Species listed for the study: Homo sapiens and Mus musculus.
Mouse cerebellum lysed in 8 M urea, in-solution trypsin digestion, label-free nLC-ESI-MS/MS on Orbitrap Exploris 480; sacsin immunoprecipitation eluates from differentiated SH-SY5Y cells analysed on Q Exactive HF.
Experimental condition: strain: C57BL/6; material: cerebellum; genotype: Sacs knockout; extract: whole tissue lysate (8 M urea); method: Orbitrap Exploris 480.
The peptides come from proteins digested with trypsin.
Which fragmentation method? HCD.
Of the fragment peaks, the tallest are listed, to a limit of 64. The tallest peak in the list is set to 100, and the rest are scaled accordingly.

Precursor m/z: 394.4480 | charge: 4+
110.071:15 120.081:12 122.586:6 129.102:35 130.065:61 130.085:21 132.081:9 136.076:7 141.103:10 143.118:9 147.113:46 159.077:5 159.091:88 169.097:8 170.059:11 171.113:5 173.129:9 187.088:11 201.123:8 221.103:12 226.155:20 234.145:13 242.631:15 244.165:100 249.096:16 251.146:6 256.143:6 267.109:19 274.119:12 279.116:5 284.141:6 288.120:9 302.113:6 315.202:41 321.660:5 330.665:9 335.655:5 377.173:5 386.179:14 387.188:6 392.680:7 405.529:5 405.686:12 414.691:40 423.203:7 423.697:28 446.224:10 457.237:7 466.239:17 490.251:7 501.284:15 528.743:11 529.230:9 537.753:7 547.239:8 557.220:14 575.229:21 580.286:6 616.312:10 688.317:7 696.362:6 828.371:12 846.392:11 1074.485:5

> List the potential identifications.
EHNGHITGIDWAPK [firm, 99%]

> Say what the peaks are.
y1 147.113
y2 244.165
y2^2 122.586
y3 315.202
y4 501.284
y4^2 251.146
y5 616.312
b2 267.109
b5 575.229
b5^2 288.120
b6 688.317
b8 846.392
b8^2 423.697
b10 1074.485
b10^2 537.753
y1-H2O 129.102
y1-NH3 130.085
y2-H2O 226.155
y4-NH3^2 242.631
b2-H2O 249.096
b5-H2O 557.220
b5-H2O^2 279.116
b6-H2O^2 335.655
b7-H2O^2 386.179
b8-H2O 828.371
b8-H2O^2 414.691
b10-H2O^2 528.743
a5 547.239
internal AP-CO 141.103
internal GI-CO 143.118
internal TG 159.077
internal AP 169.097
internal GI 171.113
internal DW-CO 274.119
internal DW 302.113
internal TGID 387.188
Imm-H 110.071
Imm-W 159.091

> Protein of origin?
Actin-related protein 2/3 complex subunit 1A (ARPC1A, Q92747, Homo sapiens), residues 50 to 63; number of other genes with the same peptide: 2.

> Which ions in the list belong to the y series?
y1, y2, y3, y4 and y5.